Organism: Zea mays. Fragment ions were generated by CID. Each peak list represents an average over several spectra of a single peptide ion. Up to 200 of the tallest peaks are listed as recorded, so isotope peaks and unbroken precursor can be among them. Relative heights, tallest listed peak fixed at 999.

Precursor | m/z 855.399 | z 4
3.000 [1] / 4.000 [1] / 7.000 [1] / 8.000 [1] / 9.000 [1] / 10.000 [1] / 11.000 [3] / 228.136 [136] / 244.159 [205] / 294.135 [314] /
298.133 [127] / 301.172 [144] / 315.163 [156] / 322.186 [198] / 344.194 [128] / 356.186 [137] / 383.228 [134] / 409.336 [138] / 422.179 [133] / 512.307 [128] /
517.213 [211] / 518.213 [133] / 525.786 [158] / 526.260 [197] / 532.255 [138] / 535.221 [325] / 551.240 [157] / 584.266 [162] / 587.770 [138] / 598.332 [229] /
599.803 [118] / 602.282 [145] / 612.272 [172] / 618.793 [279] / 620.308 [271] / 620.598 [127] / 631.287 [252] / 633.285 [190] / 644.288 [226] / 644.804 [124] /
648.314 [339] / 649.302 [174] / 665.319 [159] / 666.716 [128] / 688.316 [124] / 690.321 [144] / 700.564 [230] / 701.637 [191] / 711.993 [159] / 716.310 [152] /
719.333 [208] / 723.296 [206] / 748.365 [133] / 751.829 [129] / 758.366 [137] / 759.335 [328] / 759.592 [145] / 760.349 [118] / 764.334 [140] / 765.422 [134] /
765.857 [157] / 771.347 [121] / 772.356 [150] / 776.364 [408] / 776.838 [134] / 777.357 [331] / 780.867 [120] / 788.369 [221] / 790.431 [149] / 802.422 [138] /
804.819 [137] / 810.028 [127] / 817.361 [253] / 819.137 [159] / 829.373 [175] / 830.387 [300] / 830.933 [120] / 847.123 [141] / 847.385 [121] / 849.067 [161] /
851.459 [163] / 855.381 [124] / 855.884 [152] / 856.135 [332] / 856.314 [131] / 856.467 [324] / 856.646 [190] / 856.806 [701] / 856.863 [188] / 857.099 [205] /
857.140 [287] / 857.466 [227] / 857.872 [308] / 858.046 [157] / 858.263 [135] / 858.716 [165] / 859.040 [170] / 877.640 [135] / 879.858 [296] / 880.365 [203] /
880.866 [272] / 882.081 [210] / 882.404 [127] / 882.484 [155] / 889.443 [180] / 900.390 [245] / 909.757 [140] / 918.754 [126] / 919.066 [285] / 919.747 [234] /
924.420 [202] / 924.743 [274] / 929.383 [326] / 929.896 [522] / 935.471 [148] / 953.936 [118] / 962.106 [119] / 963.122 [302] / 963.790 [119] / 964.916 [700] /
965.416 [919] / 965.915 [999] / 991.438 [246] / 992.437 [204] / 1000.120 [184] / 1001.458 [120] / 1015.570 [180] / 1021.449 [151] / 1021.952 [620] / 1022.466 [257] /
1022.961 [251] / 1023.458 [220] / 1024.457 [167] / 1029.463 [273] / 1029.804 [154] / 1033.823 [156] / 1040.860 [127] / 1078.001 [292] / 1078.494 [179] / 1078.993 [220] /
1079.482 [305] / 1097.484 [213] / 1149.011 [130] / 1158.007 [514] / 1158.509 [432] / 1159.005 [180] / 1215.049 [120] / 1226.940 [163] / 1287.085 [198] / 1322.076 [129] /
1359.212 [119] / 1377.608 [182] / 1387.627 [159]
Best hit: FWSNLQASGIC[Carbamidomethyl]LLAVDEAHC[Carbamidomethyl]ISEWGHDFR (prob. 0.99)
Monoisotopic mass: 3417.5659 Da
Bond coverage: 16 of 28
Residues whose order the peaks leave open: F1-S3, S8-G9, D16-I21, S22-E23, G25-D27, F28-R29
Annotated peaks:
315.163 int. SNL
322.186 y2
356.186 int. NLQ
517.213 y8++
535.221 b4
620.308 a5
631.287 y5
648.314 b5
748.365 a6
758.366 b6-H2O
759.335 b6-NH3
760.349 b6-NH3 isotope
772.356 y19+++
776.364 b6
777.357 b6 isotope
810.028 y20+++
817.361 y6
829.373 b7-H2O
830.387 b7-NH3
847.385 b7
855.381 precursor++++
858.046 y22+++
879.858 y14++
880.365 y14++ isotope
880.866 y14++ 2nd isotope
924.420 y24+++
924.743 y24+++ isotope
929.383 y15++
929.896 y15++ isotope
962.106 y25+++
964.916 y16++
965.416 y16++ isotope
965.915 y16++ 2nd isotope
991.438 b9
992.437 b9 isotope
1000.120 y26+++
1021.449 y17++
1078.001 y18++
1078.494 y18++ isotope
1078.993 y18++ 2nd isotope
1079.482 y18++ 3rd isotope
1149.011 y19-H2O++
1158.007 y19++
1158.509 y19++ isotope
1159.005 y19++ 2nd isotope
1322.076 y23++
1377.608 b12